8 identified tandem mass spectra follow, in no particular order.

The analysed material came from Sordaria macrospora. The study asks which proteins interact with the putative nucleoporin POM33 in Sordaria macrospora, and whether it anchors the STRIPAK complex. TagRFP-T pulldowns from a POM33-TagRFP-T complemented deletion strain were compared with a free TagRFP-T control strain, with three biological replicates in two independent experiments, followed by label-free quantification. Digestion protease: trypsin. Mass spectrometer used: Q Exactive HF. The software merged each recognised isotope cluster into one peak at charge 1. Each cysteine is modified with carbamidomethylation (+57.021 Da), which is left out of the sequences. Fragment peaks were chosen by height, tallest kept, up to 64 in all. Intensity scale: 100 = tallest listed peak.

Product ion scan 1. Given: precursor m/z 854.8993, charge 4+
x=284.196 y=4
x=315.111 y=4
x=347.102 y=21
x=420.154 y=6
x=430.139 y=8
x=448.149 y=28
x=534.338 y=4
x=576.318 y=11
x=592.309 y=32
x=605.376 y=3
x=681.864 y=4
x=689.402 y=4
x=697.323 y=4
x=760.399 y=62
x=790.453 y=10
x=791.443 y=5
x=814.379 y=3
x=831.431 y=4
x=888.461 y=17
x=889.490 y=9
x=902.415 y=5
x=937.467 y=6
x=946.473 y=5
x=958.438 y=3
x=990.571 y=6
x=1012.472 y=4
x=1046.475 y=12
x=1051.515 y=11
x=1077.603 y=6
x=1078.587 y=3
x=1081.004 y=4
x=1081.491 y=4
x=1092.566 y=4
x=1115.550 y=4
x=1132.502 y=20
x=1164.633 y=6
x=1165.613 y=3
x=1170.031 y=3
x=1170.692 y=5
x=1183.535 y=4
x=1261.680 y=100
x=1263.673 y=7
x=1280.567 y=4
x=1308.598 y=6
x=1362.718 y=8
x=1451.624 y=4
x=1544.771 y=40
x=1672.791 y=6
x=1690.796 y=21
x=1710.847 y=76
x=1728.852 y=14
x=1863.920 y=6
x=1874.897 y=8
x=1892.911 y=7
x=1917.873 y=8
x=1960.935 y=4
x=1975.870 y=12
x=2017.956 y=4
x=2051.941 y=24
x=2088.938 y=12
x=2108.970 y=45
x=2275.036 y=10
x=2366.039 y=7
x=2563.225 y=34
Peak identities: 592.309 [y5] | 760.399 [y7 +PA] | 831.431 [y8 +A] | 888.461 [y9 +G] | 1051.515 [y10 +Y] | 1308.598 [y12 +PC] | 1170.031 [y21++] | 284.196 [b3 +VLA] | 534.338 [b5 +LH] | 605.376 [b6 +A] | 791.443 [b8 +AD] | 1544.771 [b15] | 1728.852 [b17 +PS] | 946.473 [b18++ +Y] | 2051.941 [b19 +C] | 2108.970 [b20 +G] | 2366.039 [b22 +PC] | 1183.535 [b22++] | 1710.847 [b17-H2O] | 937.467 [b18-H2O++] | 315.111 [internal CGP]
Best match: VLALHAADESATHLDPSYCGPCYGAPAPYNAK
Probability correct: 0.90
Also possible: -
Modifications: only the fixed ones; Elemental formula: C150H222N40O48S2; Calculated mass: 3415.5602 Da; Measured neutral mass: 3415.568 Da

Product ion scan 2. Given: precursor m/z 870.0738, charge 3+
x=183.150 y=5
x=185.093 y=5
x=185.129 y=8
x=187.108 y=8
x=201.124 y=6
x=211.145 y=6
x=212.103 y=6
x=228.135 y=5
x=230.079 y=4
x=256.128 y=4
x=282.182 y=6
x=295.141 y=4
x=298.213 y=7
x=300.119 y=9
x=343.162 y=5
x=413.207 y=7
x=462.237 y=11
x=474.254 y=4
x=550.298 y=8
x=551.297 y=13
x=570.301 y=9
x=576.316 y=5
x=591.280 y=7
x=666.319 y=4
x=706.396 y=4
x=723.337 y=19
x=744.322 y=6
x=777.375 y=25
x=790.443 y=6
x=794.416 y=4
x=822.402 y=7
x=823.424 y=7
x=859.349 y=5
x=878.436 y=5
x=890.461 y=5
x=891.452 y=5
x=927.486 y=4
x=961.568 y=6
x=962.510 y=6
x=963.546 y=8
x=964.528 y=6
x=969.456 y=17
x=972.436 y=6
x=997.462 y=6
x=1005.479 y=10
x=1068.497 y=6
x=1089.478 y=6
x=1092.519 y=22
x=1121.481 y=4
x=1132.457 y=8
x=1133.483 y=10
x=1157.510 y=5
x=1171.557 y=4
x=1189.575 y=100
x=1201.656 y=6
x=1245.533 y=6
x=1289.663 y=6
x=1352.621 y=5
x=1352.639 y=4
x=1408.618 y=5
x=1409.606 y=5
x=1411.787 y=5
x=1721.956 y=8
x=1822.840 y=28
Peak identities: 744.322 [y6] | 859.349 [y7 +D] | 972.436 [y8 +L] | 1132.457 [y9 +C] | 1408.618 [y11 +YL] | 1822.840 [y15] | 212.103 [b2 +NP] | 295.141 [b3-H2O]
Best match: NPTWTSVPFGIYLCLDCSANHR
Probability correct: 0.90
Also possible: -
Modifications: only the fixed ones; Elemental formula: C115H170N32O34S2; Calculated mass: 2607.1999 Da; Measured neutral mass: 2607.200 Da

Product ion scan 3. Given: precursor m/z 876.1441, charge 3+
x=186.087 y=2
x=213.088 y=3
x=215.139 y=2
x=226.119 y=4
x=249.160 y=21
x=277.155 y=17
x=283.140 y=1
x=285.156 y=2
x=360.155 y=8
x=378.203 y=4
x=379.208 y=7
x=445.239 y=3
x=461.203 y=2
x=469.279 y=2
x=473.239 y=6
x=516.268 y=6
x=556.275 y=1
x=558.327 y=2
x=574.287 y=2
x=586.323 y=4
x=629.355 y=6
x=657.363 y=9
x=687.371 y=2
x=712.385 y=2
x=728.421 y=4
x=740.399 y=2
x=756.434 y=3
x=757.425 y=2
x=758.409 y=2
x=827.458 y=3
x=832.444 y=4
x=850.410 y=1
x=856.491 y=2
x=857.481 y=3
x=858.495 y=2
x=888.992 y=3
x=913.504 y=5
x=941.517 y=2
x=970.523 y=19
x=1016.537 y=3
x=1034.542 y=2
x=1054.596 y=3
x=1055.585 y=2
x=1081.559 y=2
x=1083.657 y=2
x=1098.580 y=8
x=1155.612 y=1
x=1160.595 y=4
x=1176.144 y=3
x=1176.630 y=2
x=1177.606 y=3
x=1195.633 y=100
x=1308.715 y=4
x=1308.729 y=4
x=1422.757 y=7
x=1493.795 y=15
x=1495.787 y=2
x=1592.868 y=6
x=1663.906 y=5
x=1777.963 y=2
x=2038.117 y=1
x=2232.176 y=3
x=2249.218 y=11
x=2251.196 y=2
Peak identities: 379.208 [y3 +GFR] | 516.268 [y4 +H] | 629.355 [y5 +L] | 728.421 [y6 +V] | 913.504 [y9 +GGA] | 970.523 [y10 +G] | 1098.580 [y11 +Q] | 1195.633 [y12 +P] | 1308.715 [y13 +L] | 1422.757 [y14 +N] | 1493.795 [y15 +A] | 1592.868 [y16 +V] | 1663.906 [y17 +A] | 888.992 [y18++ +L] | 2249.218 [y22] | 277.155 [b2 +YL] | 378.203 [b3 +T] | 1081.559 [y11-NH3] | 2232.176 [y22-NH3] | 1016.537 [b9-H2O] | 249.160 [a2] | 186.087 [internal AN] | 213.088 [internal PD] | 215.139 [internal LT] | 226.119 [internal PQ] | 283.140 [internal PQG] | 285.156 [internal VAN] | 360.155 [internal PDF] | 461.203 [internal TPDF] | 473.239 [internal PDFI] | 586.323 [internal PDFIL] | 657.363 [internal PDFILA]
Best match: YLTPDFILAVANLPQGGGAVLHGFR
Probability correct: 0.99
Also possible: -
Modifications: none; Elemental formula: C123H188N32O32; Calculated mass: 2625.4067 Da; Measured neutral mass: 2625.410 Da

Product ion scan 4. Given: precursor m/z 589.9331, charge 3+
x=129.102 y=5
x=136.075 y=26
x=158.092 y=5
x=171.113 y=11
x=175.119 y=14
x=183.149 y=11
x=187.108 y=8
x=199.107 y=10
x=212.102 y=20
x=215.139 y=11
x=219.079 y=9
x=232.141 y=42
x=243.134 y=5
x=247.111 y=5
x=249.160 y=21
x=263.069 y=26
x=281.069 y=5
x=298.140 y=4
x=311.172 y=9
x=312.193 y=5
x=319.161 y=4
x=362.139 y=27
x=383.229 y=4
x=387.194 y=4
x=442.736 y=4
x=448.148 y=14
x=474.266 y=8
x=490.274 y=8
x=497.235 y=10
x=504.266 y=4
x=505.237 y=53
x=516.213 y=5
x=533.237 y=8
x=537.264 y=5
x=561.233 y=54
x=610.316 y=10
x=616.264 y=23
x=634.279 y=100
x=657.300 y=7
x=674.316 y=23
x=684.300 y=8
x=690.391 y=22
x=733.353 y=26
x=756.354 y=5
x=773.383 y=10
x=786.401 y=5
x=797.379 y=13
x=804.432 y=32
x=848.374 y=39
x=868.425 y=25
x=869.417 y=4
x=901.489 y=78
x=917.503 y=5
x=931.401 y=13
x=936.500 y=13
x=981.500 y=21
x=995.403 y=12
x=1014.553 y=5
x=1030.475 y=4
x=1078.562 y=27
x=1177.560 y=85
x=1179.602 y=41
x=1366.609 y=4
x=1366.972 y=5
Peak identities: 175.119 [y1 +R] | 232.141 [y2 +G] | 505.237 [y5 +GTD] | 634.279 [y6 +E] | 733.353 [y7 +V] | 848.374 [y8 +D] | 995.403 [y9 +M(+15.99)] | 219.079 [b2 +M(+15.99)A] | 448.148 [b4 +DN] | 561.233 [b5 +I] | 674.316 [b6 +L] | 773.383 [b7 +V] | 158.092 [y1-NH3] | 616.264 [y6-H2O] | 1030.475 [y10-CH4SO] | 497.235 [b5-CH4SO] | 610.316 [b6-CH4SO] | 657.300 [b6-NH3] | 756.354 [b7-NH3] | 533.237 [a5] | 362.139 [internal VM(+15.99)D]
Best match: M(+15.99)ADNILVM(+15.99)DVEGTDGR
Probability correct: 0.99
Also possible: -
Modifications: oxidation on M1 and oxidation on M8; Elemental formula: C70H118N20O29S2; Calculated mass: 1766.7815 Da; Measured neutral mass: 1766.777 Da

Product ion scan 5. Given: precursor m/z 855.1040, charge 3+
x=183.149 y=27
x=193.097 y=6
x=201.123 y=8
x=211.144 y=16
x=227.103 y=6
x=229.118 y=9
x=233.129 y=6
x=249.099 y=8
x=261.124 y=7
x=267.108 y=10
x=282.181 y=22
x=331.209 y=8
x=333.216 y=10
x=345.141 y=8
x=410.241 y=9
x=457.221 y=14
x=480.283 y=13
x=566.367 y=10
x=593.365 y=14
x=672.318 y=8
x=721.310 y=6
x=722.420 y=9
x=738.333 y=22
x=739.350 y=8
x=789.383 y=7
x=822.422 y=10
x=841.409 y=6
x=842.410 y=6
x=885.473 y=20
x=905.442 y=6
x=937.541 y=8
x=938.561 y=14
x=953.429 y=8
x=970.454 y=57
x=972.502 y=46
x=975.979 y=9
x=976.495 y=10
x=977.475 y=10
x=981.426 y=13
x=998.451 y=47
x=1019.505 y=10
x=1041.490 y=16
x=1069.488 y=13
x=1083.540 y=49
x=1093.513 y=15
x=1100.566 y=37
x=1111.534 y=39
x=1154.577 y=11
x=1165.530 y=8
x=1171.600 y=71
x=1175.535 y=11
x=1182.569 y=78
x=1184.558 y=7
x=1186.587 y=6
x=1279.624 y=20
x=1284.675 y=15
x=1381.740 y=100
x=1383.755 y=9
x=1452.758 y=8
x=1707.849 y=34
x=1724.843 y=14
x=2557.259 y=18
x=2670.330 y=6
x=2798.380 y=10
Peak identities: 333.216 [y3 +SVK] | 480.283 [y4 +F] | 593.365 [y5 +L] | 885.473 [y7 +YE] | 972.502 [y8 +S] | 1100.566 [y9 +Q] | 1171.600 [y10 +A] | 1284.675 [y11 +I] | 1381.740 [y12 +P] | 738.333 [b7] | 998.451 [b9 +PY] | 1111.534 [b10 +I] | 1182.569 [b11 +A] | 1279.624 [b12 +P] | 1083.540 [y9-NH3] | 1154.577 [y10-NH3] | 721.310 [b7-NH3] | 981.426 [b9-NH3] | 1093.513 [b10-H2O] | 970.454 [a9] | 183.149 [internal PI-CO] | 211.144 [internal PI] | 233.129 [internal PY-CO] | 261.124 [internal PY] | 282.181 [internal IAP] | 410.241 [internal PIAQ]
Best match: GPFNAHNPYIAPIAQSYELFSVK
Probability correct: 0.99
Also possible: -
Modifications: none; Elemental formula: C121H175N29O33; Calculated mass: 2562.2907 Da; Measured neutral mass: 2562.290 Da

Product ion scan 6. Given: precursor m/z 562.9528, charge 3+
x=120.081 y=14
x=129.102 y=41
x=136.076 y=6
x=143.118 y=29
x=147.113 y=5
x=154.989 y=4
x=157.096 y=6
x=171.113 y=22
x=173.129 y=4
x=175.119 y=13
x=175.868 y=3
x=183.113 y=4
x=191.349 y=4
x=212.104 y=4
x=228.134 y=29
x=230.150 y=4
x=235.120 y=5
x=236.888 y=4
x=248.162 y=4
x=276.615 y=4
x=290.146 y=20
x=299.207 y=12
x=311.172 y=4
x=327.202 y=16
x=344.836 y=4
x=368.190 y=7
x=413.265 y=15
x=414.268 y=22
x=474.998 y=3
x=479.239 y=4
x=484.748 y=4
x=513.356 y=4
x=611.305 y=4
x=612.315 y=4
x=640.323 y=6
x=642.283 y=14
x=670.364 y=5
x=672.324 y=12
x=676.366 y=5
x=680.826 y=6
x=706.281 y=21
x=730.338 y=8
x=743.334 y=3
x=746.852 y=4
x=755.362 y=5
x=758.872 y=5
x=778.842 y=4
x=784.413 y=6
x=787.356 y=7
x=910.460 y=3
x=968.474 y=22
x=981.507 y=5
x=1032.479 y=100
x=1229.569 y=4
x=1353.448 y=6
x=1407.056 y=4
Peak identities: 175.119 [y1 +R] | 290.146 [y2 +D] | 706.281 [y6] | 1032.479 [y9 +PTK] | 680.826 [y12++ +QTV] | 758.872 [y14++ +GV] | 171.113 [b2 +AV] | 228.134 [b3 +G] | 327.202 [b4 +V] | 642.283 [y6-CH4SO] | 968.474 [y9-CH4SO] | 672.324 [y12-NH3++] | 143.118 [a2] | 299.207 [a4] | 129.102 [internal VG-CO] | 157.096 [internal VG] | 230.150 [internal TK]
Best match: AVGVQTVPTKPM(+15.99)GDDR
Probability correct: 0.90
Also possible: -
Modifications: oxidation on M12; Elemental formula: C70H119N21O25S; Calculated mass: 1685.8407 Da; Measured neutral mass: 1685.837 Da

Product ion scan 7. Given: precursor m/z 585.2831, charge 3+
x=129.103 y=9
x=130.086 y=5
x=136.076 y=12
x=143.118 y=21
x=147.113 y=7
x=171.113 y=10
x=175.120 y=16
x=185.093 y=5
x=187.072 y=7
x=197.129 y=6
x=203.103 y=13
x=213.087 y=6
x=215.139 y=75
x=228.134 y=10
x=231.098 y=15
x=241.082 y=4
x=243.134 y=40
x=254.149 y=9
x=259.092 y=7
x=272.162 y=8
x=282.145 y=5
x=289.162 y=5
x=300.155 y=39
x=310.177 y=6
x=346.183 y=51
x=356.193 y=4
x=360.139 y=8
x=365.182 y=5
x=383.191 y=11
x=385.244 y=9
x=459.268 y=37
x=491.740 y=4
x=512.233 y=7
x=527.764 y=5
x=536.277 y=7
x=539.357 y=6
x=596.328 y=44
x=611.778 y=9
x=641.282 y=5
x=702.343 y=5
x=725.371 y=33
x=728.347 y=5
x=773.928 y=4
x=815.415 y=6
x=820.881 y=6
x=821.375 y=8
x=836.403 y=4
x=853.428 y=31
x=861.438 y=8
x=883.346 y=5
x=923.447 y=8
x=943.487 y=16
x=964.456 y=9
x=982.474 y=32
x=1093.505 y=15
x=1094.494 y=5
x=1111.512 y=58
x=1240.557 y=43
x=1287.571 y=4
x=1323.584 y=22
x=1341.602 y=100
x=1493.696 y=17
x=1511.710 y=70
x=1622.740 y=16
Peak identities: 175.120 [y1 +R] | 289.162 [y2 +N] | 346.183 [y3 +G] | 459.268 [y4 +L] | 596.328 [y5 +H] | 725.371 [y6 +E] | 853.428 [y7 +Q] | 982.474 [y8 +E] | 491.740 [y8++] | 1111.512 [y9 +E] | 1240.557 [y10 +E] | 1341.602 [y11 +T] | 1511.710 [y13 +GL] | 820.881 [y14++ +E] | 243.134 [b2 +LE] | 300.155 [b3 +G] | 836.403 [y7-NH3] | 964.456 [y8-H2O] | 1093.505 [y9-H2O] | 1094.494 [y9-NH3] | 611.778 [y10-H2O++] | 1323.584 [y11-H2O] | 1493.696 [y13-H2O] | 1622.740 [y14-H2O] | 282.145 [b3-H2O] | 215.139 [a2] | 272.162 [a3] | 143.118 [internal GL-CO] | 171.113 [internal GL] | 187.072 [internal EG] | 203.103 [internal TE-CO] | 213.087 [internal TE-H2O] | 231.098 [internal TE] | 241.082 [internal EE-H2O] | 259.092 [internal EE] | 360.139 [internal TEE]
Best match: LEGLTEEEQEHLGNR
Probability correct: 0.99
Also possible: -
Modifications: none; Elemental formula: C72H116N22O29; Calculated mass: 1752.8279 Da; Measured neutral mass: 1752.827 Da

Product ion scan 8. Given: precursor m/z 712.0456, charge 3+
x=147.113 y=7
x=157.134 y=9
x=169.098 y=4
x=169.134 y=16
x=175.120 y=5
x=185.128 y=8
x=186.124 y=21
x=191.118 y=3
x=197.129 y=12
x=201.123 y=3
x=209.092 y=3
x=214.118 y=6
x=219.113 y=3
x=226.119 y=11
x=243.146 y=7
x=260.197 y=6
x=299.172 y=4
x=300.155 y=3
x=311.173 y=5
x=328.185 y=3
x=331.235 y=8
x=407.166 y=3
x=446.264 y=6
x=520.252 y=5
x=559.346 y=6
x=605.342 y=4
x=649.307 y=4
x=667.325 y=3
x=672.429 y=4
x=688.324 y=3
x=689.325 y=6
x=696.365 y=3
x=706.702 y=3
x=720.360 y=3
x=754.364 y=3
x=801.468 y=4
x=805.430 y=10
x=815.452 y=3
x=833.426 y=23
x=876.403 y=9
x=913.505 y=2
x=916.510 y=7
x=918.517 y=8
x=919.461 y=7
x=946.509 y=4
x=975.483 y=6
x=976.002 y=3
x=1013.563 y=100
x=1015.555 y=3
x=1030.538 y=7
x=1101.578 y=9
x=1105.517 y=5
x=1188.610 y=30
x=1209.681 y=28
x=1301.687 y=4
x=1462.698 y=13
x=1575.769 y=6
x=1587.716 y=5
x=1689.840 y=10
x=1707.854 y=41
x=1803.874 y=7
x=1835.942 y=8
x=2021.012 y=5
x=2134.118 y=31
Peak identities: 147.113 [y1 +K] | 260.197 [y2 +L] | 331.235 [y3 +A] | 446.264 [y4 +D] | 559.346 [y5 +L] | 672.429 [y6 +I] | 801.468 [y7 +E] | 916.510 [y8 +D] | 1030.538 [y9 +N] | 1101.578 [y10 +A] | 1188.610 [y11 +S] | 1301.687 [y12 +L] | 1707.854 [y16] | 1835.942 [y17 +K] | 975.483 [y18++ +N] | 2021.012 [y19 +A] | 185.128 [b2 +LA] | 299.172 [b3 +N] | 696.365 [b7] | 833.426 [b8 +H] | 946.509 [b9 +L] | 667.325 [b13++] | 1462.698 [b14 +E] | 1575.769 [b15 +I] | 1803.874 [b17 +LD] | 1689.840 [y16-H2O] | 157.134 [a2] | 805.430 [a8] | 918.517 [a9] | 2134.118 [p] | 201.123 [internal LS] | 243.146 [internal NK] | 300.155 [internal LDA] | 407.166 [internal PGDH] | 520.252 [internal PGDHL]
Best match: LANKPGDHLSANDEILDALK
Probability correct: 0.99
Also possible: -
Modifications: none; Elemental formula: C92H152N26O32; Calculated mass: 2133.1066 Da; Measured neutral mass: 2133.115 Da